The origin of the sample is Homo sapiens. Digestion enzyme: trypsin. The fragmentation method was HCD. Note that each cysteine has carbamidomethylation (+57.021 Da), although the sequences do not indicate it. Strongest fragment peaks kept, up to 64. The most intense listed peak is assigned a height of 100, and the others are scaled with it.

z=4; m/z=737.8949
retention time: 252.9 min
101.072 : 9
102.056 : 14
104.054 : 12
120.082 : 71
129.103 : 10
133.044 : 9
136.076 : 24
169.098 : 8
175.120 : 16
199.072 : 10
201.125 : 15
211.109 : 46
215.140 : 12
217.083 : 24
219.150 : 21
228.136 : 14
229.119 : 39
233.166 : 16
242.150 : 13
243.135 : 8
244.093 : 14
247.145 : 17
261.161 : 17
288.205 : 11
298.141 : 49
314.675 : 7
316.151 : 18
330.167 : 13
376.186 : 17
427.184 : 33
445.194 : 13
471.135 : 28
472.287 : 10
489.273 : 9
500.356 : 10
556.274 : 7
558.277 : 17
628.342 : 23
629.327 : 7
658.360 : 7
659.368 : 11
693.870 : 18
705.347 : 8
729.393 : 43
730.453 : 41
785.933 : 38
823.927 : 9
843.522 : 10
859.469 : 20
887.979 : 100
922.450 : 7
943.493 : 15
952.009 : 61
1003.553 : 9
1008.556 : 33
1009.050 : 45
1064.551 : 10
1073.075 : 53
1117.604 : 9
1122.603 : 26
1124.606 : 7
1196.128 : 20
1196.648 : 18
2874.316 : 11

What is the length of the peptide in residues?
It contains 25 residues.

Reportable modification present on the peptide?
Yes, it bears acetylation on the N-terminus.

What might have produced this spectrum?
{"[Acetyl]-SVSEIFVELQGFLAAEQDIREEIRK": "99%"}

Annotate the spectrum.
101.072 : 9 Imm-Q
102.056 : 14 a1
104.054 : 12 n/a
120.082 : 71 Imm-F
129.103 : 10 y1-H2O
133.044 : 9 n/a
136.076 : 24 n/a
169.098 : 8 n/a
175.120 : 16 n/a
199.072 : 10 internal SE-H2O
201.125 : 15 a2
211.109 : 46 b2-H2O
215.140 : 12 internal EI-CO
217.083 : 24 internal SE
219.150 : 21 internal FV-CO
228.136 : 14 n/a
229.119 : 39 b2
233.166 : 16 internal IF-CO
242.150 : 13 internal LQ
243.135 : 8 internal EI
244.093 : 14 internal QD
247.145 : 17 internal FV
261.161 : 17 internal IF
288.205 : 11 n/a
298.141 : 49 b3-H2O
314.675 : 7 n/a
316.151 : 18 b3
330.167 : 13 internal SEI
376.186 : 17 internal FVE
427.184 : 33 b4-H2O
445.194 : 13 b4
471.135 : 28 n/a
472.287 : 10 y7 2+
489.273 : 9 internal EIFV
500.356 : 10 n/a
556.274 : 7 n/a
558.277 : 17 b5
628.342 : 23 n/a
629.327 : 7 n/a
658.360 : 7 y10 2+
659.368 : 11 n/a
693.870 : 18 y11 2+
705.347 : 8 b6
729.393 : 43 y12 2+
730.453 : 41 n/a
785.933 : 38 y13 2+
823.927 : 9 n/a
843.522 : 10 n/a
859.469 : 20 y14 2+
887.979 : 100 y15 2+
922.450 : 7 n/a
943.493 : 15 y16-NH3 2+
952.009 : 61 y16 2+
1003.553 : 9 n/a
1008.556 : 33 y17 2+
1009.050 : 45 y17 2+ isotope
1064.551 : 10 y18-NH3 2+
1073.075 : 53 y18 2+
1117.604 : 9 n/a
1122.603 : 26 y19 2+
1124.606 : 7 n/a
1196.128 : 20 y20 2+
1196.648 : 18 n/a
2874.316 : 11 n/a

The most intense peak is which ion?
m/z 887.979 represents y15 2+, namely the last 15 residues (GFLAAEQDIREEIRK), charge 2+.

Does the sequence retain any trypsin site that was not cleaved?
2 in total, after R20 and R24.

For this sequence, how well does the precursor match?
m/z (calc) = 737.8896; error = +7.2 ppm.

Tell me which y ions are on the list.
y7, y10, y11, y12, y13, y14, y15, y16, y17, y18, y19 and y20.